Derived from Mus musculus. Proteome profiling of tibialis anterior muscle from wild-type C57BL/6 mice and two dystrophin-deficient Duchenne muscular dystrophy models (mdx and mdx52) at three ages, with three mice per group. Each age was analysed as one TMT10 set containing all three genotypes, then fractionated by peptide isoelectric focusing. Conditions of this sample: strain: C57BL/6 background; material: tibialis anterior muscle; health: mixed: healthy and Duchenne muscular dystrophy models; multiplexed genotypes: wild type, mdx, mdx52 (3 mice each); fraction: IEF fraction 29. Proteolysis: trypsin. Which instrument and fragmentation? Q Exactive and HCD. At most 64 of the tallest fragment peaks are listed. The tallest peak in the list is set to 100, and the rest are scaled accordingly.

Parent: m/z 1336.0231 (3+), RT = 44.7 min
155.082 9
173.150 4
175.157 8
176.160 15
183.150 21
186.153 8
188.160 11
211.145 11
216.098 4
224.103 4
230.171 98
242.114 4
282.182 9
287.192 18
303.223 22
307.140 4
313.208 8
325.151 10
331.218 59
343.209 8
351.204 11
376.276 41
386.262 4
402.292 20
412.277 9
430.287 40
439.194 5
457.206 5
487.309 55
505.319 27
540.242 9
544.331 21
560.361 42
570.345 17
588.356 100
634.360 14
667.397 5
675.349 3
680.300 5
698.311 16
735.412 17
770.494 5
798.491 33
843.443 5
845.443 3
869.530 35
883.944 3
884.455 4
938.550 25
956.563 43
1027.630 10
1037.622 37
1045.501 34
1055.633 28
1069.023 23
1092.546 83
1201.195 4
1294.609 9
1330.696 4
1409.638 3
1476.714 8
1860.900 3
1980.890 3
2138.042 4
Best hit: [+229.1629]-TVGTPIASVPGSTNTGTVPGSEK[+229.1629]DSDPMETEEK[+229.1629], probability 0.99
Modified residues: a TMT 6/10/11-plex tag on the N-terminus, a TMT 6/10/11-plex tag on K23 and a TMT 6/10/11-plex tag on K33
Formula: C161[13C]12H284N39[15N]3O63S
Theoretical neutral mass: 4005.0345 Da
Error: +3.2 ppm
Bond coverage: 17 of 32
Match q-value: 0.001
Assigned peaks:
- y1+, 376.276
- y2+, 505.319
- y3+, 634.360
- y4+, 735.412
- y7+, 1092.546
- y9+, 1294.609
- y10+, 1409.638
- y11++, 883.944
- y15++, 1069.023
- b1+, 331.218
- b2+, 430.287
- b3+, 487.309
- b4+, 588.356
- b6+, 798.491
- b7+, 869.530
- b8+, 956.563
- b9+, 1055.633
- b2-H2O+, 412.277
- b4-H2O+, 570.345
- b5-H2O+, 667.397
- b8-H2O+, 938.550
- b9-H2O+, 1037.622
- a1+, 303.223
- a2+, 402.292
- a4+, 560.361
- a6+, 770.494
- a9+, 1027.630
- internal PG, 155.082
- internal PI-CO, 183.150
- internal PI, 211.145
- internal TN, 216.098
- internal PGS-H2O, 224.103
- internal PGS, 242.114
- internal PIA, 282.182
- internal PGSTN, 457.206
- internal K[+229.1629]DSD, 675.349
- internal PGSEK[+229.1629]D, 843.443
- whole tag, 230.171